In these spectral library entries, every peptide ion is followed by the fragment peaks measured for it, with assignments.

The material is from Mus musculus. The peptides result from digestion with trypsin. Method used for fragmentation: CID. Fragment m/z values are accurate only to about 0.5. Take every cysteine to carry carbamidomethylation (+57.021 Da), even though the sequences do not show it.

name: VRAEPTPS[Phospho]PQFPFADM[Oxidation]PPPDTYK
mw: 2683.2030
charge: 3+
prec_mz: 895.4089
|M/Z|relative abundance|Annotation|
|:---|:---|:---|
|456.3|5|b4|
|482.7|5||
|523.3|7|b10-H3PO4^2|
|524.4|4||
|573.0|4||
|578.2|4||
|588.2|5||
|597.1|15|b11-H3PO4^2|
|637.1|9||
|646.2|5||
|654.5|19|b6|
|655.5|5|b6 M+1|
|689.3|4||
|691.3|4||
|698.1|69|y12^2|
|699.0|9||
|711.4|4||
|719.3|4||
|720.5|5|y6|
|729.5|4||
|754.4|11|b14-H3PO4^2|
|771.3|6||
|772.1|16||
|797.2|6||
|803.0|7||
|804.3|4||
|809.8|4||
|812.7|5||
|815.4|6||
|817.5|54|y7|
|818.5|12|y7 M+1|
|820.5|7|b8-H3PO4|
|821.5|5||
|836.0|5||
|837.3|6||
|839.7|5||
|842.2|9||
|846.0|8||
|846.8|11||
|848.2|5||
|851.7|5||
|852.8|6||
|855.3|7||
|856.7|16||
|857.9|7||
|860.7|5||
|861.8|12||
|863.1|100|parent-H3PO4^3|
|866.3|8||
|868.9|13||
|870.3|4||
|871.5|5||
|872.7|5||
|873.8|15||
|874.7|29||
|876.9|8||
|877.7|10||
|878.9|6||
|880.1|11||
|881.3|13||
|882.7|4||
|883.8|12||
|884.6|9||
|885.7|21|b16-H3PO4^2|
|886.6|7||
|918.2|5||
|923.9|6||
|925.7|15|b16-H2O^2|
|934.6|24||
|935.5|7||
|937.6|5||
|938.6|4||
|964.5|10|y8|
|965.4|4|y8 M+1|
|966.7|4||
|967.5|4||
|983.7|4||
|1016.2|26|y17^2|
|1045.4|5||
|1056.6|4||
|1079.5|14|y9|
|1080.4|7|y9 M+1|
|1105.9|4||
|1115.3|14|y19^2|
|1116.1|7||
|1137.7|5|b20^2|
|1143.5|10|b10|
|1144.6|4|b10 M+1|
|1150.6|14|y10|
|1151.5|6|y10 M+1|
|1192.7|6|b11-H3PO4|
|1193.7|6||
|1246.7|5||
|1255.4|4||
|1269.9|4||
|1290.7|31|b11|
|1291.7|18|b11 M+1|
|1394.7|19|y12|
|1395.6|13|y12 M+1|
|1396.6|5||
Confidence in the match: fairly high

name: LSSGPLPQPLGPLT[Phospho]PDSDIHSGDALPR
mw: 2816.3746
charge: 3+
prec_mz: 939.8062
|M/Z|relative abundance|Annotation|
|:---|:---|:---|
|456.3|6|y4|
|474.2|2||
|519.4|3||
|527.4|3||
|537.4|5||
|555.3|7|b6|
|584.6|5||
|628.5|2|y6|
|690.6|21|y13^2|
|715.5|4|y7|
|723.2|3||
|731.9|3|y14-H3PO4^2|
|744.6|3||
|745.6|3||
|755.4|13|y21^3|
|762.6|3||
|780.5|10|b8|
|781.5|6|b8 M+1|
|787.6|3||
|792.7|3||
|811.9|6||
|825.5|11||
|834.4|3|y8-H2O|
|835.1|3||
|837.2|3||
|838.0|2||
|840.8|3||
|844.4|12|y24^3|
|852.5|6|y8|
|857.3|3||
|860.3|2||
|865.8|7||
|867.2|6||
|869.4|3||
|870.2|2||
|873.3|17|y25^3|
|873.9|11||
|877.4|2|b9|
|882.1|4||
|885.3|4||
|886.1|14|y16^2|
|890.6|6||
|891.7|5||
|894.8|4||
|895.8|4||
|896.7|2||
|899.6|2||
|901.0|15||
|902.0|7||
|902.9|6||
|905.6|3||
|907.2|100|parent-H3PO4^3|
|908.0|15||
|911.4|4||
|914.3|13|y17^2|
|915.2|17||
|916.3|5||
|918.0|6||
|918.9|2||
|927.9|7||
|970.7|15|y19-H3PO4^2 or y18^2|
|971.6|9||
|972.6|2||
|990.6|5|b10|
|991.6|4||
|997.4|3||
|1010.5|5||
|1011.5|2||
|1019.7|46|y19^2|
|1020.6|19||
|1047.5|4|b11|
|1049.5|2||
|1073.8|2||
|1074.8|5||
|1075.8|2||
|1083.3|22|y21-H3PO4^2 or y20^2|
|1084.1|17||
|1092.1|3||
|1096.6|2||
|1123.3|5||
|1132.3|79|y21^2|
|1133.2|38||
|1134.1|2||
|1140.6|2||
|1159.1|2||
|1167.5|4|y11|
|1168.4|3||
|1181.9|5||
|1188.5|2||
|1189.5|4||
|1213.1|2||
|1237.5|8|y23^2|
|1238.3|7||
|1257.9|3||
|1309.5|5||
|1340.7|8|b14-H3PO4|
|1341.8|4|b14-H3PO4 M+1|
|1379.7|5|y13|
|1380.8|4|y13 M+1|
|1651.8|2||
Confidence in the match: fairly high

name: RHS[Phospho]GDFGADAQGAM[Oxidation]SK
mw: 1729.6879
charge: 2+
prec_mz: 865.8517
|M/Z|relative abundance|Annotation|
|:---|:---|:---|
|293.9|1||
|294.8|3||
|381.2|1||
|393.0|2||
|435.2|1||
|464.8|1||
|535.4|1||
|536.4|1||
|614.2|2||
|633.3|3|b5|
|634.1|1||
|635.0|1||
|637.4|1||
|645.5|1||
|682.5|1||
|694.2|1||
|700.4|2||
|708.6|3|y7|
|709.5|1|y7 M+1|
|729.2|1||
|750.3|1||
|757.7|1||
|760.6|1||
|768.6|4||
|769.6|1||
|776.3|4||
|776.9|2||
|777.8|1||
|785.2|15||
|785.9|5||
|792.4|2||
|793.1|2||
|808.0|6||
|809.1|6||
|817.2|100|parent-H3PO4^2|
|818.0|19||
|819.4|3|b7-H2O|
|820.6|4||
|821.5|4||
|825.9|2||
|828.3|4||
|829.8|2||
|831.0|5||
|833.7|4||
|834.4|10||
|835.7|4||
|842.9|2||
|844.5|1||
|846.0|4||
|847.4|3||
|848.3|8||
|849.0|4||
|852.2|6||
|853.4|2||
|857.0|6|parent-H2O^2|
|858.0|2||
|893.7|5||
|904.8|3||
|908.1|3|b8|
|926.4|1||
|929.4|2||
|958.1|3||
|961.0|2||
|972.3|5||
|984.9|1||
|987.7|3||
|990.2|1||
|1002.8|1||
|1023.3|5|b9|
|1024.4|2|b9 M+1|
|1036.5|1||
|1089.8|2||
|1091.9|2||
|1094.5|3|b10|
|1096.3|2||
|1098.7|2||
|1099.7|3||
|1110.3|2||
|1270.7|3|y13|
|1339.8|1||
|1340.7|1||
|1341.6|1||
|1437.6|1||
|1438.6|1||
|1503.1|2||
|1681.9|1||
Confidence in the match: high